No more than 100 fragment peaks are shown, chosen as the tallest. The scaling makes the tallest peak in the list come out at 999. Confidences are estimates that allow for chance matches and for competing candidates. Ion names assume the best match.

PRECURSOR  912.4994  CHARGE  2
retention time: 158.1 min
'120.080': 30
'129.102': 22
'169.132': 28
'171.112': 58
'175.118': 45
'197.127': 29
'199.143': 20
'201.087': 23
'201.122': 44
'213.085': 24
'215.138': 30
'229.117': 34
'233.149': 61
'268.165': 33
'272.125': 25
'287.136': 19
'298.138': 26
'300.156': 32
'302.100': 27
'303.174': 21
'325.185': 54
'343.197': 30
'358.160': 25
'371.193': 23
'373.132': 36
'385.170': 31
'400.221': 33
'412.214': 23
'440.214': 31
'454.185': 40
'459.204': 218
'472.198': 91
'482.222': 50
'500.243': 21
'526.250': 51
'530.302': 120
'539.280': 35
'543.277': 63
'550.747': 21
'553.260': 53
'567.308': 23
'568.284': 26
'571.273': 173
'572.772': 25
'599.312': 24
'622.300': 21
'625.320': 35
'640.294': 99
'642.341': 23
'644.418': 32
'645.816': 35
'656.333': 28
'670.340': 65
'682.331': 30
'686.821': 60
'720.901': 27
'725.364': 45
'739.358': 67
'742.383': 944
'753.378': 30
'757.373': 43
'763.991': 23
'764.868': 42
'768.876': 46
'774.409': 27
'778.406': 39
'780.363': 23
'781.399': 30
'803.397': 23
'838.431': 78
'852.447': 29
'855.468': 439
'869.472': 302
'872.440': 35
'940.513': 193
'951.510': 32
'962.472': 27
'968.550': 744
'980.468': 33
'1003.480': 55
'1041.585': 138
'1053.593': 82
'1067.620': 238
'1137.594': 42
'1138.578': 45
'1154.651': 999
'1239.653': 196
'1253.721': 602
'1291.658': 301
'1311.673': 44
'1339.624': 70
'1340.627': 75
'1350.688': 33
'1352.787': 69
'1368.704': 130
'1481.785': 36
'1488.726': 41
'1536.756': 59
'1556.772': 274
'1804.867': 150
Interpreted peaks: 171.112: b2 | 175.118: y1 | 199.143: internal VV | 201.087: internal AE | 213.085: internal PD | 272.125: internal GDV | 300.156: b3 | 302.100: internal EGD | 303.174: y2 | 371.193: internal GDVV | 373.132: internal AEGD | 440.214: internal PDQV | 472.198: b5 | 530.302: y4 | 543.277: a6 | 553.260: b6-18 | 571.273: b6 | 642.341: a7 | 670.340: b7 | 739.358: b8-18 | 742.383: y6 | 757.373: b8 | 838.431: b9-18 | 855.468: y7 | 951.510: b10-18 | 968.550: y8 | 1067.620: y9 | 1154.651: y10 | 1253.721: y11 | 1352.787: y12
Rank 1: VAEGDVVSVLLPDQVQR (99%)
Mods: none; Calculated mass: 1822.9789 Da; Mass error: +2.9 ppm; Intensity explained: 56%; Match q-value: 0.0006; Source protein: Ketol-acid reductoisomerase (NADP(+)) (ilvC, A0A0V8RR97); Species: Schaalia odontolytica; Termini: one end was not made by the enzyme; Order not shown by the fragments: V1-A2, G4-D5, P12-D13, Q14-V15

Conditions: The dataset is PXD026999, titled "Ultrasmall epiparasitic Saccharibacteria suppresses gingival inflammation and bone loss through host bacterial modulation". Sample: Schaalia odontolytica. Conditions of this sample: material: cell wall; medium: brain heart infusion (BHI) broth; time: 24 h growth; extract: mutanolysin-released cell wall proteins. Cleavage enzyme: trypsin. Source instrument: Orbitrap Fusion.